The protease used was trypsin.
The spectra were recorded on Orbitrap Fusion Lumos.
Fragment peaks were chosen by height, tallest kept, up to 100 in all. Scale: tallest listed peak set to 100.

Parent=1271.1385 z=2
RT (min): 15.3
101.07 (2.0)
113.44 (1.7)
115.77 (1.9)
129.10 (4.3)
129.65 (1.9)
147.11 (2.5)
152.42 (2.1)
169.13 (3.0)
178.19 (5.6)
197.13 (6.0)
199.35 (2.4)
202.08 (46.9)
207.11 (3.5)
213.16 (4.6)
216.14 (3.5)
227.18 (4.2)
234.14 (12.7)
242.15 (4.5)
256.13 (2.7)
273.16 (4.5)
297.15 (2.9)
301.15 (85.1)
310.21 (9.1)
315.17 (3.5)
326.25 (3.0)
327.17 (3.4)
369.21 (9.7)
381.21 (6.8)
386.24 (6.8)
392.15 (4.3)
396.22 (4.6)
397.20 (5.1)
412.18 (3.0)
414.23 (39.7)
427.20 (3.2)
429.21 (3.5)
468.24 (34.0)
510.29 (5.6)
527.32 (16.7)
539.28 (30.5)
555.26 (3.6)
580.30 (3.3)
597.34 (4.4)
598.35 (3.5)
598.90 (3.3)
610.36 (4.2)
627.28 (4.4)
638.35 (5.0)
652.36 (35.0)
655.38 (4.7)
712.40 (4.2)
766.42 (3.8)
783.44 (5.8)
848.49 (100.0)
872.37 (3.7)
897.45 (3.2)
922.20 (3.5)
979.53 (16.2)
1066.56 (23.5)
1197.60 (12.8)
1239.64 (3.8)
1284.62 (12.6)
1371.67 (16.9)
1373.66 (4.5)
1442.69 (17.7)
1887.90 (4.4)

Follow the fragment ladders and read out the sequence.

With m/z 1271.1385 and charge 2+, the precursor has a neutral mass of 2540.262 Da.

y series read C-terminus first; origin at water plus a proton (19.018):
y1 147.11: +128.09 = K
y2 234.14: +87.03 = S
y3 381.21: +147.07 = F
y4 468.24: +87.03 = S
y5 539.28: +71.04 = A
y6 652.36: +113.08 = L/I
y8 848.49: +196.13 = a gap (could be P + V, in either order)
y9 979.53: +131.04 = M
y10 1066.56: +87.03 = S
y11 1197.60: +131.04 = M
y12 1284.62: +87.02 = S
y13 1371.67: +87.05 = S
y14 1442.69: +71.02 = A
From: last y ion; to: whole peptide (MH+); difference: 1098.58 = an unread stretch

For the b series, read from the N-terminus and start from a proton (1.007):
b2 202.08: +201.07 = a gap (could be N + S, in either order)
b3 301.15: +99.07 = V
b4 414.23: +113.08 = L/I
b5 527.32: +113.09 = L/I
b6 655.38: +128.06 = Q
b7 712.40: +57.02 = G
b8 783.44: +71.04 = A

b 783.44 plus y 1442.69 differs from the neutral mass plus two protons by 316.15 = a gap (could be C(+57.02) + R, in either order)

The steps fix [201.07]VLLQGA[316.15]ASSMSM[196.13]LASFSK, where a mass stands for residues that they leave open. Mass does not tell L from I, so L stands for either.

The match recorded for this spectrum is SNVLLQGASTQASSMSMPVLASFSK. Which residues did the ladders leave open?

SN weighs 201.075, for the gap of 201.07.
STQ weighs 316.138, for the gap of 316.15.
PV weighs 196.121, for the gap of 196.13.
The whole peptide comes to 2540.261 Da, against 2540.262 measured.

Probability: 99%
Peak assignments: 101.07 is Imm-Q, 129.10 is y1-H2O, 147.11 is y1, 169.13 is int PV-CO, 197.13 is int PV, 202.08 is b2, 213.16 is int VL, 216.14 is y2-H2O, 227.18 is int LL, 234.14 is y2, 242.15 is int LQ, 273.16 is a3, 301.15 is b3, 310.21 is int PVL, 326.25 is int VLL, 381.21 is y3, 386.24 is a4, 396.22 is b4-H2O, 397.20 is b4-NH3, 414.23 is b4, 468.24 is y4, 510.29 is b5-NH3, 527.32 is b5, 539.28 is y5, 638.35 is b6-NH3, 652.36 is y6, 655.38 is b6, 712.40 is b7, 766.42 is b8-NH3, 783.44 is b8, 848.49 is y8, 979.53 is y9, 1066.56 is y10, 1197.60 is y11, 1239.64 is b13-H2O, 1284.62 is y12, 1371.67 is y13, 1442.69 is y14